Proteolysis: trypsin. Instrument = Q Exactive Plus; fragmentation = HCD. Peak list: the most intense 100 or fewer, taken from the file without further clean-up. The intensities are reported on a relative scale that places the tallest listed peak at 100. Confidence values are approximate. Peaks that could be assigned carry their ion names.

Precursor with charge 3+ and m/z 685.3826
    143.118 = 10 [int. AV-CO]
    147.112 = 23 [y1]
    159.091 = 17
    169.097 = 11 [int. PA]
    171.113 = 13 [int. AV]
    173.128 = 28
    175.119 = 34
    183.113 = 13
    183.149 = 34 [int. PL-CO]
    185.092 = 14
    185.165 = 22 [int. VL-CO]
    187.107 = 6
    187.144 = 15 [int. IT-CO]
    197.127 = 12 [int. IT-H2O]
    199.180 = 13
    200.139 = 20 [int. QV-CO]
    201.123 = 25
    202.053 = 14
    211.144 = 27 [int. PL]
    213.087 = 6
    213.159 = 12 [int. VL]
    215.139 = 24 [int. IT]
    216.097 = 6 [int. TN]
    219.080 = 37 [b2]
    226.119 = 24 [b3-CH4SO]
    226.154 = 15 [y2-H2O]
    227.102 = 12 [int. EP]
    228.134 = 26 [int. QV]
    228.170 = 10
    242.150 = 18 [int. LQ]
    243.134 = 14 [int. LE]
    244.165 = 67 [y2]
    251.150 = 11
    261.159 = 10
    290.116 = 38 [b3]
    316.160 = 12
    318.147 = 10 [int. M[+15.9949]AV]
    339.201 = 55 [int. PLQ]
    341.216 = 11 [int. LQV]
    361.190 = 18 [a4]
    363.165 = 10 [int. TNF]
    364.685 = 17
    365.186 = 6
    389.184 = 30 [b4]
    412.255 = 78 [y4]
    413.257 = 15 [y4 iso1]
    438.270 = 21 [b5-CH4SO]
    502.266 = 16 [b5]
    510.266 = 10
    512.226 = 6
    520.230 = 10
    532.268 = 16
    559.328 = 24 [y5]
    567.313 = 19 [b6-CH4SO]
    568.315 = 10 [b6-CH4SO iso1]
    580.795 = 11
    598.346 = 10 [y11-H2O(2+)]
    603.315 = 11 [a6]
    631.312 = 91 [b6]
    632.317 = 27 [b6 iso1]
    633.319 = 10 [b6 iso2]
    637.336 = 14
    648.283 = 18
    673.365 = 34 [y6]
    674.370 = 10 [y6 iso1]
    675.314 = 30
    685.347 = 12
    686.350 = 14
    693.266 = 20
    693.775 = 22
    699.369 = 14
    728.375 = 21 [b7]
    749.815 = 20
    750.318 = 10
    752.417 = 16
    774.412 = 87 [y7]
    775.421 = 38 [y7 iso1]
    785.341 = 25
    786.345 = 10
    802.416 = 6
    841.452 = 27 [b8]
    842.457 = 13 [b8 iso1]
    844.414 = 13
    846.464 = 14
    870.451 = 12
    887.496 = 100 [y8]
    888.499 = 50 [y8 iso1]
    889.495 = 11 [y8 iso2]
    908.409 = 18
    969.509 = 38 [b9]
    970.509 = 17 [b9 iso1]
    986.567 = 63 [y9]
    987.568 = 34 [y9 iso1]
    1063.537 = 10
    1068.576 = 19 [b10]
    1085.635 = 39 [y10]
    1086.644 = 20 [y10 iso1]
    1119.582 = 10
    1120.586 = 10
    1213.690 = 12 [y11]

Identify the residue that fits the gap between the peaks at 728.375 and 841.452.
Taking the difference yields 113.077, in agreement with leucine or isoleucine (L/I), residue mass 113.084.

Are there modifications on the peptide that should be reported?
Yes, the peptide has oxidation on M2.

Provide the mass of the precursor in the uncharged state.
Mass (neutral) 2053.126 Da, computed as (m/z − 1.00728) × 3.

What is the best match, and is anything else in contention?
AM[+15.9949]AVLEPLQVVITNFPAPK [99%]

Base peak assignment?
The peak at m/z 887.496 is y8: the last 8 residues (ITNFPAPK), charge 1+.

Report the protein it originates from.
Glutamine--tRNA ligase (Qars1, Q8BML9), residues 568 to 586.

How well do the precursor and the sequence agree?
Error in ppm: -1.1 (calculated m/z 685.3833).

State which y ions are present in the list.
y1, y2, y4, y5, y6, y7, y8, y9, y10 and y11.